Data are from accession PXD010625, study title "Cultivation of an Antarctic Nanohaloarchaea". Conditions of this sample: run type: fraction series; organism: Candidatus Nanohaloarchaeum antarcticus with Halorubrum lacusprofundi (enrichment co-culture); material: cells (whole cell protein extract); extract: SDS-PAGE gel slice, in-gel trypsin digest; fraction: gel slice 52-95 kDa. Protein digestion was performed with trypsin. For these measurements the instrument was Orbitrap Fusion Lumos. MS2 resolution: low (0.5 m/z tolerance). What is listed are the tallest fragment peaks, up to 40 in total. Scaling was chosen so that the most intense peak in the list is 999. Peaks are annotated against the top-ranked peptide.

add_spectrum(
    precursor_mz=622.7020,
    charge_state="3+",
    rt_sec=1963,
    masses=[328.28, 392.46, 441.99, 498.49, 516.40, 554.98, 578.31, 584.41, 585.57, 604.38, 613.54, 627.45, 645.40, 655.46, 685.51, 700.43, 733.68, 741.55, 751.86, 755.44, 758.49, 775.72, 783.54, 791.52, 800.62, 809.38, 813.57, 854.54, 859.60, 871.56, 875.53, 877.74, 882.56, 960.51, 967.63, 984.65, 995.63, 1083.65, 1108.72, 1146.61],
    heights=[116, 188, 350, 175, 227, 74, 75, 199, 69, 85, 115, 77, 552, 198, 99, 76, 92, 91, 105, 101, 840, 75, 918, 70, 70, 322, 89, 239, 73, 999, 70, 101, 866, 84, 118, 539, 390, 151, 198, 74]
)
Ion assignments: 516.40 y(4) | 645.40 y(5) | 758.49 y(6) | 871.56 y(7) | 984.65 y(8) | 1083.65 y(9) | 584.41 b(6) | 655.46 b(7) | 328.28 b(7)^2 | 783.54 b(8) | 392.46 b(8)^2 | 882.56 b(9) | 441.99 b(9)^2 | 995.63 b(10) | 498.49 b(10)^2 | 1108.72 b(11) | 554.98 b(11)^2 | 854.54 y(7)-NH3 | 967.63 y(8)-NH3 or a(10) | 585.57 b(6) isotope
Peptide call: RLVASGAQVILIEQNVR
ID confidence: 99%
PTMs: none | Molecular formula: C81H144N26O24 | Monoisotopic mass: 1865.0847 Da | Precursor mass error: -0.3 ppm | Share of listed intensity explained: 79% | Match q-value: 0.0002 | Observed mass: 1865.084 Da | Order not fixed by the main ion series: R1-G6, Q14-R17